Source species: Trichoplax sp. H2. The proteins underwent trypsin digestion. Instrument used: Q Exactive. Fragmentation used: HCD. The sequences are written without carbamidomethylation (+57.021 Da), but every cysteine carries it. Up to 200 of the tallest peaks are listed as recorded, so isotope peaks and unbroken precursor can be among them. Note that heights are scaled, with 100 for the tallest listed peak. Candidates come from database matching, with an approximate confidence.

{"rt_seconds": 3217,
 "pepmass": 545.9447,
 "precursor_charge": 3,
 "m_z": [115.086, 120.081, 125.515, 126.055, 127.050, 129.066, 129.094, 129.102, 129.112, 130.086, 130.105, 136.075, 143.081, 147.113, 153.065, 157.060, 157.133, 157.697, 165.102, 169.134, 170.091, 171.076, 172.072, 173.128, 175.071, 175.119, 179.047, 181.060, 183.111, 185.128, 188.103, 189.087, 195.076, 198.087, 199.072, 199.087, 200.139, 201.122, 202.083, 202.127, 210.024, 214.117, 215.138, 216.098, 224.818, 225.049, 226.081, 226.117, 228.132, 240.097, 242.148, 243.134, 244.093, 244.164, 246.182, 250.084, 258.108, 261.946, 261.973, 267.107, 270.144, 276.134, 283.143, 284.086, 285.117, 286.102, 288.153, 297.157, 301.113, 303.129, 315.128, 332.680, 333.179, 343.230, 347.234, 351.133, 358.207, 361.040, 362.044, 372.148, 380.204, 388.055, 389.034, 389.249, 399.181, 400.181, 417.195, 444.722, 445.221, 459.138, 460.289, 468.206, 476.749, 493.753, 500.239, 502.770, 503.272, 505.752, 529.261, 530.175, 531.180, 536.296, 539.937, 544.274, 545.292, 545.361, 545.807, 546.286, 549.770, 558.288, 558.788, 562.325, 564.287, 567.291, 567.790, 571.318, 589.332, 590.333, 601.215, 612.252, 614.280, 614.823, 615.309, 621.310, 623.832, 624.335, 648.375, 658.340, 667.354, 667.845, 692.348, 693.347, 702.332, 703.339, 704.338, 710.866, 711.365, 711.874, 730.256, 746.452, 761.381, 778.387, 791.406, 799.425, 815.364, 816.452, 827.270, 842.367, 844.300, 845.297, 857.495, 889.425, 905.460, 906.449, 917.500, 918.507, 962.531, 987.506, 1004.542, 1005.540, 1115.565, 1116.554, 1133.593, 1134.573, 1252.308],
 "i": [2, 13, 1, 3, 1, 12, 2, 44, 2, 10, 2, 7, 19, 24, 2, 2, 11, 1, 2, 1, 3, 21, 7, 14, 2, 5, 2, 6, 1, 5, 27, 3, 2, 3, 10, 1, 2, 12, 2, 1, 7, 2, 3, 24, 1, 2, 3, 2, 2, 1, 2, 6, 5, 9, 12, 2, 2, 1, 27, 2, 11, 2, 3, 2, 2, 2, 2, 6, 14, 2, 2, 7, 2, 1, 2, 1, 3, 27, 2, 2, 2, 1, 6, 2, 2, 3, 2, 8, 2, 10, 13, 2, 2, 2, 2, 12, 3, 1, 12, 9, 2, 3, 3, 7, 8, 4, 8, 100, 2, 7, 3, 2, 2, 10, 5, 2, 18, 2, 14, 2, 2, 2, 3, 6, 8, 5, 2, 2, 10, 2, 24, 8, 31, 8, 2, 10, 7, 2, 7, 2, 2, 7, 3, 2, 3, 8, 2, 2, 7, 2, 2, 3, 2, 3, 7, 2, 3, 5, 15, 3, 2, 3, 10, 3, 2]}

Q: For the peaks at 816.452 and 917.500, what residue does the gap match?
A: The residue matching the gap of 101.048 is threonine (T), residue mass 101.048.

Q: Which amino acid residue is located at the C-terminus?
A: Lysine, i.e. K.

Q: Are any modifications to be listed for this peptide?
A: Modifications to report: none.

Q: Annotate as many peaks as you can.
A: y1-H2O 129.102, y1-NH3 130.086, y1-H2O isotope 130.105, y1 147.113, a2 188.103, b2-H2O 198.087, b2-NH3 199.072, b2 216.098, int SSI-H2O 270.144, b3-H2O 285.117, b3-NH3 286.102, int SSI 288.153, b3 303.129, int EAN 315.128, b4-H2O 372.148, y3 389.249, int SSIE 417.195, y4 460.289, y9²⁺ 502.770, y9²⁺ isotope 503.272, precursor-H2O³⁺ 539.937, y10-H2O²⁺ 558.288, y10-H2O²⁺ isotope 558.788, y10²⁺ 567.291, y10²⁺ isotope 567.790, y5-H2O 571.318, y5 589.332, y5 isotope 590.333, b6-H2O 614.280, y11-H2O²⁺ 614.823, y11-NH3²⁺ 615.309, y11²⁺ 623.832, y11²⁺ isotope 624.335, y12-H2O²⁺ 658.340, y12²⁺ 667.354, y13²⁺ 710.866, y13²⁺ isotope 711.365, y14²⁺ 761.381, y7-NH3 799.425, y7 816.452, y8 917.500, y8 isotope 918.507, y9-NH3 987.506, y9 1004.542, y9 isotope 1005.540, y10-H2O 1115.565, y10-NH3 1116.554, y10 1133.593

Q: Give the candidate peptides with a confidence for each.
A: NTSSIESTNLEANKK, 99%